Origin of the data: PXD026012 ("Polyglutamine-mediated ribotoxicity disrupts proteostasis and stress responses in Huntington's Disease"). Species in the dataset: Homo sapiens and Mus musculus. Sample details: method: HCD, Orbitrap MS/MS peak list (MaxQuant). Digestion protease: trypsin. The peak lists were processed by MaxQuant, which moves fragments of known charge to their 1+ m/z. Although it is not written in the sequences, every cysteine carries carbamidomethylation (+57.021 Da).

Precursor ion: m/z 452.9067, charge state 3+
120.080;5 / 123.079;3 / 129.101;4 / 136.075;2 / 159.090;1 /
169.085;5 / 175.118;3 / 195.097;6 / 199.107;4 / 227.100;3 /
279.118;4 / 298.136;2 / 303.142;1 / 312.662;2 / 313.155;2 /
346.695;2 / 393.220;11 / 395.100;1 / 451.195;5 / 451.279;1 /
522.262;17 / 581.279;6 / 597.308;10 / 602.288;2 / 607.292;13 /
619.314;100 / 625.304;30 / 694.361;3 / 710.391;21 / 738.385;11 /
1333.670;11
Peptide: YRGFTIPEAFR
Reliability: 99%
Modified residues: none
Chemical formula: C64H93N17O16
Precursor mass error: -0.3 ppm
Explained intensity: 82%
Bond coverage: 5 of 10
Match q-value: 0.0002
Precursor neutral mass: 1355.698 Da
Order taken from the database: Y1-T5, A9-F10
Fragment ions: 175.118 (y1 +R) | 393.220 (y3 +AF) | 522.262 (y4 +E) | 619.314 (y5 +P) | 625.304 (b5) | 313.155 (b5^2) | 738.385 (b6 +I) | 602.288 (y5-NH3) | 303.142 (b2-NH3) | 607.292 (b5-H2O) | 597.308 (a5) | 710.391 (a6) | 199.107 (internal-PE-CO) | 227.100 (internal-PE) | 298.136 (internal-PEA) | 120.080 (immonium F) | 136.075 (immonium Y)